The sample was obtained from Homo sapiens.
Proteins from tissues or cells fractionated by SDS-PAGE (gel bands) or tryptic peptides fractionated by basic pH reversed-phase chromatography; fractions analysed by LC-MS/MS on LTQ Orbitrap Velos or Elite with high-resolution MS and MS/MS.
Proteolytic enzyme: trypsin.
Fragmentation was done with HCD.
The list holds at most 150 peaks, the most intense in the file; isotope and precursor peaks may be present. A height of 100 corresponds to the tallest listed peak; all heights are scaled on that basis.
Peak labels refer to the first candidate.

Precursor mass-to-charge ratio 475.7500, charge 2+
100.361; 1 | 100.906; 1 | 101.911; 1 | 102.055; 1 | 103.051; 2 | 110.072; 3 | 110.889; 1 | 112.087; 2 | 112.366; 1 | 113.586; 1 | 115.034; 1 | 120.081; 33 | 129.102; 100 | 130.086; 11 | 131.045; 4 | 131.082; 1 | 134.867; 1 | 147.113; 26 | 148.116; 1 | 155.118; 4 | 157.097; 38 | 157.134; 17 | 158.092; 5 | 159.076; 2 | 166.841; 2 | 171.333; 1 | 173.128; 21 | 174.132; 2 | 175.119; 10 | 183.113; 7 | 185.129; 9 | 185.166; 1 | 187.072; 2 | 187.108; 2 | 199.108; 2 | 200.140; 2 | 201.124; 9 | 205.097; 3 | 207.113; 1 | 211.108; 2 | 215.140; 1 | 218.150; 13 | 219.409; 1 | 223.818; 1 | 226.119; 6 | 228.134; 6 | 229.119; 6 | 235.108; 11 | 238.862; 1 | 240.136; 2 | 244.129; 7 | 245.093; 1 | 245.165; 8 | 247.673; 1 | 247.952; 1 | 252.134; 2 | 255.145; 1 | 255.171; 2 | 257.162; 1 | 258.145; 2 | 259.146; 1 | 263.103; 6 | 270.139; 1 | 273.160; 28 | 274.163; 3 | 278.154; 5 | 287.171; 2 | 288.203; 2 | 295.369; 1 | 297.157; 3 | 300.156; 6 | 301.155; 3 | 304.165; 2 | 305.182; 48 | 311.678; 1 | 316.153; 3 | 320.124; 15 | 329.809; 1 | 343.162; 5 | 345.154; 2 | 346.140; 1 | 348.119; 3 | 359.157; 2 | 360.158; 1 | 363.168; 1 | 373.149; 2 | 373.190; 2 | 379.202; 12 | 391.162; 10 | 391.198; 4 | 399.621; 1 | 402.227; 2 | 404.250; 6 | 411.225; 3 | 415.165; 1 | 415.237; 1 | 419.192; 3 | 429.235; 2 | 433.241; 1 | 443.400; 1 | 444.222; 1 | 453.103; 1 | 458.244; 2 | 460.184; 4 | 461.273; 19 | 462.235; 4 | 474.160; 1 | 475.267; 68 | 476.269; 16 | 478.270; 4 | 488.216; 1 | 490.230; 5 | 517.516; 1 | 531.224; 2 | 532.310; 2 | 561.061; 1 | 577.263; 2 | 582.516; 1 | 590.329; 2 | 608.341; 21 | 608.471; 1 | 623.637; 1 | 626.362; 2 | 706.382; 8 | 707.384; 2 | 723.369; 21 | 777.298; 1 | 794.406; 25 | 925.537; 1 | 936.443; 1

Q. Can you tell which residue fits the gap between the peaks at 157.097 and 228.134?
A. A gap of 71.037 fits alanine (A), residue mass 71.037.

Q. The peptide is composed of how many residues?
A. Residues: 9.

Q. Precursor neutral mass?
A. Subtract 1.00728 from the m/z and multiply the result by 2: 949.485 Da.

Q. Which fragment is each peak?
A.
147.113 → y1 +K
218.150 → y2 +A
305.182 → y3 +S
404.250 → y4 +V
461.273 → y5 +G
608.341 → y6 +F
723.369 → y7 +D
794.406 → y8 +A
157.097 → b1 +[+43.0058]-L
228.134 → b2 +A
343.162 → b3 +D
490.230 → b4 +F
130.086 → y1-NH3
201.124 → y2-NH3
287.171 → y3-H2O
590.329 → y6-H2O
129.102 → a1
200.140 → a2
462.235 → a4
131.082 → int(SA-CO)
159.076 → int(SA)
187.072 → int(AD)
187.108 → int(VS)
205.097 → int(FG)
226.119 → int(GVS-H2O)
235.108 → int(DF-CO)
240.136 → int(VSA-H2O)
244.129 → int(GVS)
258.145 → int(VSA)
263.103 → int(DF)
304.165 → int(FGV)
320.124 → int(DFG)
391.162 → int(ADFG)
391.198 → int(FGVS)
419.192 → int(DFGV)
120.081 → imm F
148.116 → y1 isotope

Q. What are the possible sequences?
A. [+43.0058]-LADFGVSAK - near certain, 99%

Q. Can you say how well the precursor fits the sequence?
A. Theoretical m/z 475.7507; mass error -1.5 ppm.

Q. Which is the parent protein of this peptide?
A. Serine/threonine-protein kinase 10 (STK10, O94804), residues 173 to 181 (other genes whose proteins hold it: 1).

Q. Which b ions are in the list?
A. b1, b2, b3 and b4.